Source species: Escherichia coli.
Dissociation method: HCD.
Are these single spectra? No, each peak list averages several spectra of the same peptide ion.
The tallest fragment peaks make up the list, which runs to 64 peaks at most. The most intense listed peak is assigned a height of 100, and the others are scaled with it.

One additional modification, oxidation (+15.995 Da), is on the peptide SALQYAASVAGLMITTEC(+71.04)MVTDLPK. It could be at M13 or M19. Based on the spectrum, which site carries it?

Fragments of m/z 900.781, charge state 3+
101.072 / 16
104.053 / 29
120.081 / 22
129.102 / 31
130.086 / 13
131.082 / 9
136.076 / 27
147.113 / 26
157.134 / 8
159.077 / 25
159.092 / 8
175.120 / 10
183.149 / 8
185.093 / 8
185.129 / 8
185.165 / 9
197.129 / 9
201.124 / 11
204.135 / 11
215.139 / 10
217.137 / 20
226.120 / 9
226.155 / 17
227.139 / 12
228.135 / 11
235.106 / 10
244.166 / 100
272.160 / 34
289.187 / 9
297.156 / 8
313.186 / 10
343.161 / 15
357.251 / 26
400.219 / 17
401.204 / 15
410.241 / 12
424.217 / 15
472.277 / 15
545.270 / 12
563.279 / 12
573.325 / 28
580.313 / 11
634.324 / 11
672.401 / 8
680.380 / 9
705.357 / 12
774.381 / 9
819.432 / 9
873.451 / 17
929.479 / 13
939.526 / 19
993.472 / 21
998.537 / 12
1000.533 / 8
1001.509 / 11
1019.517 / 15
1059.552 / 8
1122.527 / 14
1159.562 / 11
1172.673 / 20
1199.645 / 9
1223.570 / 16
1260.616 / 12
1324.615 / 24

Localized to M19: SALQYAASVAGLMITTEC(+71.04)M(+15.99)VTDLPK. A modification at M19 accounts for y8 at 993.472, y10 at 1223.570 and y11 at 1324.615, whereas one at M13 does not.

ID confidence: high
Matched peaks: 101.072: immonium Q; 104.053: immonium M; 129.102: y1-H2O; 130.086: y1-NH3; 131.082: a2; 136.076: immonium Y; 147.113: y1; 157.134: AL-CO internal; 159.077: b2; 185.129: AL internal; 197.129: IT-H2O internal; 201.124: VT internal; 215.139: IT internal; 226.155: y2-H2O; 227.139: y2-NH3; 228.135: VAG internal; 235.106: YA internal; 244.166: y2; 272.160: b3; 313.186: ALQ internal; 357.251: y3; 400.219: b4; 472.277: y4; 545.270: b5-H2O; 563.279: b5; 573.325: y5; 634.324: b6; 705.357: b7; 774.381: b8-H2O; 819.432: y7; 873.451: b9-H2O; 929.479: y8-CH4SO; 993.472: y8; 1001.509: b11-H2O; 1019.517: b11; 1122.527: y9; 1159.562: y10-CH4SO; 1223.570: y10; 1260.616: y11-CH4SO; 1324.615: y11